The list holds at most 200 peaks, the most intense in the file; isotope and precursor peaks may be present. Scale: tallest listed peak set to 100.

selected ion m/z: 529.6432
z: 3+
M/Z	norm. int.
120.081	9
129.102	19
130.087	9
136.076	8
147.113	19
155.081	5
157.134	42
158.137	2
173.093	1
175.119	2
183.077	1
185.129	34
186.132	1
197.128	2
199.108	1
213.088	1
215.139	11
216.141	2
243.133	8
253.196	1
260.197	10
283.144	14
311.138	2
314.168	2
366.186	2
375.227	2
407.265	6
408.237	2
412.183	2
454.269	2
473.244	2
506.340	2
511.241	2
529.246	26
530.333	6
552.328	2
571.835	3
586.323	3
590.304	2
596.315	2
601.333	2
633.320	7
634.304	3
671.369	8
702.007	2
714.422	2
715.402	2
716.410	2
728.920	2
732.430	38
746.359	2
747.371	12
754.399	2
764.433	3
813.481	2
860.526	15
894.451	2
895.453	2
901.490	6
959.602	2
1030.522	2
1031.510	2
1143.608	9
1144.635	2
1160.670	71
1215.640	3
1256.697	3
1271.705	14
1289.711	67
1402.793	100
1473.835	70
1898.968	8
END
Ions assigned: 147.11 y1, 260.20 y2, 407.27 y3, 506.34 y4, 732.43 y6, 860.53 y7, 959.60 y8, 552.33 y10++, 1160.67 y11, 1289.71 y12, 1402.79 y13, 1473.84 y14, 185.13 b2, 129.10 y1-H2O, 130.09 y1-NH3, 714.42 y6-H2O, 715.40 y6-NH3, 571.84 y11-H2O++, 1271.71 y12-H2O, 157.13 a2, 215.14 int. LE-CO, 243.13 int. LE, 454.27 int. VKPE, 473.24 int. PEVF, 586.32 int. PEVFI, 120.08 imm F, 158.14 a2 M+1, 186.13 b2 M+1, 216.14 int. LE-CO M+1
Best match: LALEGGSVKPEVFIK
Chance of being right: 0.99
Next best: -
Mods: none
Formula: C74H123N17O21
Calculated monoisotopic mass: 1585.9079 Da
Precursor error: -0.1 ppm
Share of listed intensity explained: 77%
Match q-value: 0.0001

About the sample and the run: Species in the dataset: Spodoptera frugiperda and Trichoplusia ni. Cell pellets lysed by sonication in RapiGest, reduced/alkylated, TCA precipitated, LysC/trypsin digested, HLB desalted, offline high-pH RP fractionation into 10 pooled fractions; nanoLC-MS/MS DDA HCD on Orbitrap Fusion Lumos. Digest: trypsin. Multiply charged fragments may be listed at their singly charged m/z, since the data were charge-deconvoluted.